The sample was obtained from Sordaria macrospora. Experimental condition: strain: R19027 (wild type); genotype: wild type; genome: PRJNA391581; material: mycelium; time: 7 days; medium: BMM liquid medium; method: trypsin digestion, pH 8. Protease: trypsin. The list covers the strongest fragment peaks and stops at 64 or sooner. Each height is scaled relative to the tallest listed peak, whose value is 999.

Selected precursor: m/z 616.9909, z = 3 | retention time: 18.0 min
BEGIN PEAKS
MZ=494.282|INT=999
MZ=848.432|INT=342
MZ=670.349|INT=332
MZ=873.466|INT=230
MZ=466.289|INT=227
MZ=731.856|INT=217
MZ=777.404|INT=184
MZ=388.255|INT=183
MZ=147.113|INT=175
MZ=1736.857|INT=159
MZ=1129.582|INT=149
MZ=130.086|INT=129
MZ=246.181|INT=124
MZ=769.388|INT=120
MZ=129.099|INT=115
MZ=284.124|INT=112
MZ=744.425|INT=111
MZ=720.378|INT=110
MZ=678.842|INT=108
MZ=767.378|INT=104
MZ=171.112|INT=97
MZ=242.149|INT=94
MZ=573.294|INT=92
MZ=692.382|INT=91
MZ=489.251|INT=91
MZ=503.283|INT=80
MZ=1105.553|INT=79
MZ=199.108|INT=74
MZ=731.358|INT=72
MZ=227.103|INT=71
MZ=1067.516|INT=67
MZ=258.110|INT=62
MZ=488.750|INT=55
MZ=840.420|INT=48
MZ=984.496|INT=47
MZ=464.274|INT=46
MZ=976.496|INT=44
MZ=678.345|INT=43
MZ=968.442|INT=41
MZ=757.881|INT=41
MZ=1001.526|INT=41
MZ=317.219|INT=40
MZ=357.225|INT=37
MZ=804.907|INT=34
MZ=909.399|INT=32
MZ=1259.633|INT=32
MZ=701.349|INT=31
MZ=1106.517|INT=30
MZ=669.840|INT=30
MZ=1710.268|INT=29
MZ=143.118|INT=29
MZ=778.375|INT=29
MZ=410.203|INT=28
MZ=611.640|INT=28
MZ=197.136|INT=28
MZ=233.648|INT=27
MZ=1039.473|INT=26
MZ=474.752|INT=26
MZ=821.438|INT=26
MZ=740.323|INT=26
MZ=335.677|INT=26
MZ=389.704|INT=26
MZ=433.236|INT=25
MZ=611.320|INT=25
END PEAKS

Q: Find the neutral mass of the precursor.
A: 1847.951 Da, calculated as (m/z − 1.00728) × 3.

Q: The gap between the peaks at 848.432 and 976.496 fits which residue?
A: That is a gap of 128.064, so it matches glutamine (Q) (residue mass 128.059).

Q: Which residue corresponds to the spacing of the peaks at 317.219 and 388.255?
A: A difference of 71.036 is observed; it matches alanine (A), residue mass 71.037.

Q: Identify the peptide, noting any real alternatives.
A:
- RLSHPEGAQEQIDAAVK - very high

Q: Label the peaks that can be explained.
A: 147.113 -> y1, 246.181 -> y2, 317.219 -> y3, 388.255 -> y4, 503.283 -> y5, 744.425 -> y7, 873.466 -> y8, 1001.526 -> y9, 1129.582 -> y11, 678.345 -> y13++, 357.225 -> b3, 494.282 -> b4, 720.378 -> b6, 777.404 -> b7, 848.432 -> b8, 976.496 -> b9, 488.750 -> b9++, 731.358 -> b13++, 130.086 -> y1-NH3, 984.496 -> y9-NH3, 466.289 -> a4, 692.382 -> a6, 611.320 -> prec-NH3+++, 199.108 -> PE-CO internal, 227.103 -> PE internal, 258.110 -> QE internal, 284.124 -> PEG internal
Likely also present: LGAANASRPDNLPPSQGGK, charge 3, m/z 617.32; its peaks: 171.112 -> b2, 242.149 -> b3, 670.349 -> y7, 1067.516 -> b11, 1736.857 -> y18